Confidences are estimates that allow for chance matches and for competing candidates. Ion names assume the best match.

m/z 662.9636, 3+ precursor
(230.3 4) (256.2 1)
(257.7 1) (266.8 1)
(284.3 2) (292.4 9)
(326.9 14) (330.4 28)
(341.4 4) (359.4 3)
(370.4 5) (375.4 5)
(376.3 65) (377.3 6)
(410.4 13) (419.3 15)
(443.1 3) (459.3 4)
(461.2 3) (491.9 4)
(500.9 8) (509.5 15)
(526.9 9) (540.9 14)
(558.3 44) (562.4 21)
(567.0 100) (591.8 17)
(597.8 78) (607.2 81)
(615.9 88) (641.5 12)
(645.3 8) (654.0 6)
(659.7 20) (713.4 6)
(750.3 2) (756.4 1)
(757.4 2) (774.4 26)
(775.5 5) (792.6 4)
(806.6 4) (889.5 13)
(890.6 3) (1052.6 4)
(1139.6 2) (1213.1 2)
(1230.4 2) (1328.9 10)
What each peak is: {"y1": 376.3, "y2": 562.4, "y3^2": 330.4, "y4": 774.4, "y5": 889.5, "y6": 1052.6, "y6^2": 526.9, "y7": 1139.6, "y8^2": 654.0, "b3^2": 341.4, "b7^2": 607.2, "b9^2": 713.4, "b10^2": 806.6, "y1-NH3": 359.4, "y3-H2O": 641.5, "y10-H2O^2": 792.6, "b3-H3PO4^2": 292.4, "b4-H3PO4": 750.3, "b5-H3PO4^2": 419.3, "b5-H2O^2": 459.3, "b6-H3PO4^2": 500.9, "b6-H2O^2": 540.9, "b7-H3PO4^2": 558.3, "b8-H3PO4^2": 615.9, "y1 13C": 377.3, "y4 13C": 775.5, "y5 13C": 890.6}
Match: [TMT6plex]-RQS[Phospho]S[Phospho]SYDDPWK[TMT6plex] (very likely) / [TMT6plex]-RQS[Phospho]SS[Phospho]YDDPWK[TMT6plex] (long shot)
These differ only in where the modification sits.
Formula: C75[13C]8H127N19[15N]2O31P2
Calculated monoisotopic mass: 1985.8691 Da
Precursor error: -0.1 ppm
Matched intensity: 61%
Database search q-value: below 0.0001
Protein: RalBP1-associated Eps domain-containing protein 1 (REPS1, Q96D71)
Precursor neutral mass: 1985.869 Da

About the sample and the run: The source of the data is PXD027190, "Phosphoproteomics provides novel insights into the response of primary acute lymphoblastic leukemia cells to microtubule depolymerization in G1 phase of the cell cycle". Origin (species): Homo sapiens. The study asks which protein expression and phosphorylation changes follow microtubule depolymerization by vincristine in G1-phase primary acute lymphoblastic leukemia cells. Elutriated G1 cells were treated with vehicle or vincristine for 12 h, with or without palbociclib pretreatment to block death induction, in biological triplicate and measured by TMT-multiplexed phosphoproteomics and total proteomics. The sample: strain: ALL-5 primary acute lymphoblastic leukemia cells; material: cells (G1 phase, elutriated); health: acute lymphoblastic leukemia; medium: Iscove's Modified Dulbecco's Medium with supplements; extract: phosphopeptide enriched (TiO2 and Fe-NTA). Peptides were produced with trypsin as the protease. Spectrometer: Orbitrap Fusion Lumos. Expect fragment mass errors of up to 0.5 m/z.